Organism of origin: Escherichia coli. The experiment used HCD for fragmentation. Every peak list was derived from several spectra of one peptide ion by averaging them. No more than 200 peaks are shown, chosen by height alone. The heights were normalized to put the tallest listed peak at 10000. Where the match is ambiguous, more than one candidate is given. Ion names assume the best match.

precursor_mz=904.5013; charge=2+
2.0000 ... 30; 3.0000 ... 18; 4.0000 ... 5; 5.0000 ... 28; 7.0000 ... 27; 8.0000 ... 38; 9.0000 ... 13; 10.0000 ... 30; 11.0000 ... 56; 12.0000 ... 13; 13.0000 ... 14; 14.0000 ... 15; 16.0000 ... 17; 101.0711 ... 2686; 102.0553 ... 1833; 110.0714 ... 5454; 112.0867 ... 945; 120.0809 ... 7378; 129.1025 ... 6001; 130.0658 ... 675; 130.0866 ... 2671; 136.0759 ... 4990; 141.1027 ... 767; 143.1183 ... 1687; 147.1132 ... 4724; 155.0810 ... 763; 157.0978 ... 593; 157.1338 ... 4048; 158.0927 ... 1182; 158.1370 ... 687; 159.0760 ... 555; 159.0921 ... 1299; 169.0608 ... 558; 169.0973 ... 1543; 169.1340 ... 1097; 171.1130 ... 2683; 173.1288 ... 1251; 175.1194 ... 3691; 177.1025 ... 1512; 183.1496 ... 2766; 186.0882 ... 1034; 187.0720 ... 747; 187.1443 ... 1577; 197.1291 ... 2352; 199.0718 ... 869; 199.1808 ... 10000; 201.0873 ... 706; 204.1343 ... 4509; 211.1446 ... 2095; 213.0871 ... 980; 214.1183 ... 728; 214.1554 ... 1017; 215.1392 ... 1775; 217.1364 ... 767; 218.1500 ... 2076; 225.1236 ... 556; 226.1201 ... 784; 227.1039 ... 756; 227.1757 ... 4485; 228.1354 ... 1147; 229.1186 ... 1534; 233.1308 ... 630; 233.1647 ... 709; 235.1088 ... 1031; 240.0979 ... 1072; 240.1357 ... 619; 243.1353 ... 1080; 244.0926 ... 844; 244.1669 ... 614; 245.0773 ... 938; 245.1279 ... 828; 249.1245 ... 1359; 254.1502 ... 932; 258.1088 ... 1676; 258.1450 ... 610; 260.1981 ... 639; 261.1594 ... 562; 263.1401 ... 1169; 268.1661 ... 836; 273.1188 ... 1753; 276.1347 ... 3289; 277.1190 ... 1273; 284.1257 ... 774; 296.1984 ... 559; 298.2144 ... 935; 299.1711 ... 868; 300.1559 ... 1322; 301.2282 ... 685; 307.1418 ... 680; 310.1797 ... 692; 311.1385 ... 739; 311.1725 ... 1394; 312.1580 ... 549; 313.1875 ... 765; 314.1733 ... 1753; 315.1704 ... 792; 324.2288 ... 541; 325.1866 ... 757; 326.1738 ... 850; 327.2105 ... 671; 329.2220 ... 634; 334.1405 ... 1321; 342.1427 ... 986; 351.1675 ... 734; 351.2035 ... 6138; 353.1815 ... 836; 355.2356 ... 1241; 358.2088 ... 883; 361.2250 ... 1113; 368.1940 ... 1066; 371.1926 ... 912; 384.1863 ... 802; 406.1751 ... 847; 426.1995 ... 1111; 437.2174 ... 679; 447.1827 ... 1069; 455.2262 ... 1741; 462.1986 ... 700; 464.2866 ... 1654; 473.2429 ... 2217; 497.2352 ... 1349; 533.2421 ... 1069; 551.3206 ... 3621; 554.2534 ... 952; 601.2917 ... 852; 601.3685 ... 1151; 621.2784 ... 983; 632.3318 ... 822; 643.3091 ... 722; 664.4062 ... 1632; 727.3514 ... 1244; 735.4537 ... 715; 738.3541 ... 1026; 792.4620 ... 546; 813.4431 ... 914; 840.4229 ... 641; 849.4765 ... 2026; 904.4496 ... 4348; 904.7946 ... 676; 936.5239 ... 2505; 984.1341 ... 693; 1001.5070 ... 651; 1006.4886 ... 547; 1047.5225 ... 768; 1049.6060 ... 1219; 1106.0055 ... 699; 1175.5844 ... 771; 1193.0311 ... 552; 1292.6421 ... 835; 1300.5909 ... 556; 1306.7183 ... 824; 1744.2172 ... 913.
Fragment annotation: 101.07 -> imm(Q), 102.06 -> imm(E), 120.08 -> imm(F), 129.10 -> y1-H2O, 130.09 -> y1-NH3, 147.11 -> y1, 186.09 -> internal GGA, 199.18 -> a2, 204.13 -> y2, 227.18 -> b2, 240.14 -> internal LSG-H2O, 258.15 -> internal LSG, 273.12 -> internal SGGA, 276.13 -> internal AGF, 298.21 -> b3, 299.17 -> internal GGAI, 315.17 -> internal LSGG, 334.14 -> internal GFE, 351.20 -> y3, 353.18 -> internal EQL-H2O, 355.24 -> b4, 371.19 -> internal EQL, 462.20 -> internal GFEQ, 464.29 -> y4, 551.32 -> y5, 664.41 -> y6, 735.45 -> y7, 792.46 -> y8, 849.48 -> y9, 936.52 -> y10, 1049.61 -> y11, 1306.72 -> y13
Suggested sequence: LIAGFEQLSGGAISIFGK
Assignment confidence: 99%
Molecular formula: C84H134N20O24 | Monoisotopic mass: 1806.9880 Da | Share of listed intensity explained: 39% | Bond coverage: 15 of 17 | Protein match: Uncharacterized ABC transporter ATP-binding protein YdcT (ydcT, P77795) | Protein positions: 49-66